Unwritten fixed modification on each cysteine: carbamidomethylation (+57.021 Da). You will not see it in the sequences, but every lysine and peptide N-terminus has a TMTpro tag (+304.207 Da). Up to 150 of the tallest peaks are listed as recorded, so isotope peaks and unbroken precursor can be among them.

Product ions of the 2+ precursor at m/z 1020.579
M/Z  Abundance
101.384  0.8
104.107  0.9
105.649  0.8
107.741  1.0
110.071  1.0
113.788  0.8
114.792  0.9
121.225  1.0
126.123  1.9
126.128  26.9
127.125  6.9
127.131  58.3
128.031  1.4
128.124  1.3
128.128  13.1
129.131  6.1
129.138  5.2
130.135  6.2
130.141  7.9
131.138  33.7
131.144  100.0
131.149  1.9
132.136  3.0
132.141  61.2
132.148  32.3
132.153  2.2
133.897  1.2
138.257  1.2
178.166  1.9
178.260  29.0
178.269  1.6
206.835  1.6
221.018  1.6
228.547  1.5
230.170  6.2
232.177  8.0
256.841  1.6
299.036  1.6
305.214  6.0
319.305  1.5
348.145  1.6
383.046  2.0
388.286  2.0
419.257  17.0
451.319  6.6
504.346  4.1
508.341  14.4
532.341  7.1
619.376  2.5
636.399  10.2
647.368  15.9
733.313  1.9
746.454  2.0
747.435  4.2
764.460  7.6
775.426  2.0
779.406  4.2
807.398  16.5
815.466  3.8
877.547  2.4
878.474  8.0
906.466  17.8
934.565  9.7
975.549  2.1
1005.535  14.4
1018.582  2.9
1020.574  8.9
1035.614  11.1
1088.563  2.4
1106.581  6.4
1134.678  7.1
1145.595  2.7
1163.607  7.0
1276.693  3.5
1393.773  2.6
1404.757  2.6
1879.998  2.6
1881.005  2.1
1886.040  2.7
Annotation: 451.319 [y1], 508.341 [y2], 636.399 [y3], 764.460 [y4], 877.547 [y5], 934.565 [y6], 1035.614 [y7], 1134.678 [y8], 1393.773 [y10], 419.257 [b1], 532.341 [b2], 647.368 [b3], 807.398 [b4], 906.466 [b5], 1005.535 [b6], 1106.581 [b7], 1163.607 [b8], 1276.693 [b9], 1404.757 [b10], 747.435 [y4-NH3], 1018.582 [y7-NH3], 1088.563 [b7-H2O], 1145.595 [b8-H2O], 504.346 [a2], 619.376 [a3], 779.406 [a4], 878.474 [a5], 1020.574 [parent²⁺], 305.214 [cleaved tag], 126.123 [reporter ion], 126.128 [reporter ion], 127.125 [reporter ion], 127.131 [reporter ion], 128.124 [reporter ion], 128.128 [reporter ion], 129.131 [reporter ion], 129.138 [reporter ion], 130.135 [reporter ion], 130.141 [reporter ion], 131.138 [reporter ion], 131.144 [reporter ion], 131.149 [reporter ion], 132.136 [reporter ion], 132.141 [reporter ion], 132.148 [reporter ion], 132.153 [reporter ion]
Candidates, best first:
1. NLDCVVTGLQQGK 99%
Modified residues: only the fixed ones | Formula: C75[13C]14H152N20[15N]4O27S | Calculated mass: 2039.1331 Da | Intensity explained: 87% | Bond coverage: 12 of 12 | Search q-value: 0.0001 | From protein: Titin (Ttn, A2ASS6) | Position in protein: 19253-19265 | Organism: Mus musculus | Observed mass: 2039.143 Da

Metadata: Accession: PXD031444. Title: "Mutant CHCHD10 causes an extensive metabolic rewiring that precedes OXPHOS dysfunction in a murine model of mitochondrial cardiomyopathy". Origin (species): Mus musculus. The sample: material: heart. Enzyme used for proteolysis: trypsin. Tandem mass spectra were obtained on Orbitrap Fusion Lumos by means of HCD fragmentation.